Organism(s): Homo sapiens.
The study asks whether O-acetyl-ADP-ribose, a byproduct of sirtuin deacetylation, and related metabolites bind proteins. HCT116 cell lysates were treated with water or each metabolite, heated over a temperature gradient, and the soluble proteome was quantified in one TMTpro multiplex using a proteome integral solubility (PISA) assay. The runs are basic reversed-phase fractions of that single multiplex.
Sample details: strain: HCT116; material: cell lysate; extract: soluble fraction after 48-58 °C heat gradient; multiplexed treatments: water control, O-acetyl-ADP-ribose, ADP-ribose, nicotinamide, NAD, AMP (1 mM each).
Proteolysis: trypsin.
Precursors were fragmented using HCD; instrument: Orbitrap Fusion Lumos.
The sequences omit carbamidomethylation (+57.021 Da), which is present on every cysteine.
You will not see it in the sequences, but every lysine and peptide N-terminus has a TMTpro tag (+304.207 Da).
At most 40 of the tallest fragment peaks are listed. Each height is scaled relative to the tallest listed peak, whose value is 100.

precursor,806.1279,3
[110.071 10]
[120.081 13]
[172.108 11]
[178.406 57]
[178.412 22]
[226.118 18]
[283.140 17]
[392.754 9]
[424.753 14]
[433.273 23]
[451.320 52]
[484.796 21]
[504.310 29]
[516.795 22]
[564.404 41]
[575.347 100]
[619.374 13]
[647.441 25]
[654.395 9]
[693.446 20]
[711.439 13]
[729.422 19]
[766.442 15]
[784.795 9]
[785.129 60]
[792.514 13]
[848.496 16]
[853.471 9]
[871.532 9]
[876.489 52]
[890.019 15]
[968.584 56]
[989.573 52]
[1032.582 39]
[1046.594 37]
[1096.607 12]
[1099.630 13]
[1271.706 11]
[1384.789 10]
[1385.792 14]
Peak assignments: 110.071 (immonium H); 120.081 (immonium F); 226.118 (int(PQ)); 283.140 (int(GPQ)); 392.754 (y4-CH4SO++); 424.753 (y4++); 433.273 (b1); 451.320 (y1); 484.796 (y6-CH4SO++); 504.310 (b2); 516.795 (y6++); 564.404 (y2); 575.347 (b3); 647.441 (y3-CH4SO); 654.395 (b4-H2O); 711.439 (y3); 729.422 (b5); 784.795 (prec-CH4SO+++); 848.496 (y4); 853.471 (b14++); 871.532 (y5-CH4SO); 876.489 (b6); 968.584 (y6-CH4SO); 989.573 (b7); 1032.582 (y6); 1046.594 (b8); 1271.706 (b10); 1384.789 (b11); 1385.792 (b11 iso1)
Sequences that fit:
  QAAPGFIGPQLPSHM[Oxidation]IK (prob. 0.99)
Elemental formula: C98[13C]14H180N24[15N]4O28S
Theoretical neutral mass: 2415.3594 Da
Mass error: +1.0 ppm
Matched intensity: 75%
Bond coverage: 13 of 16
Protein: Ubiquitin carboxyl-terminal hydrolase 42 (USP42, Q9H9J4)
Position in protein: 446-462
Taxon: Homo sapiens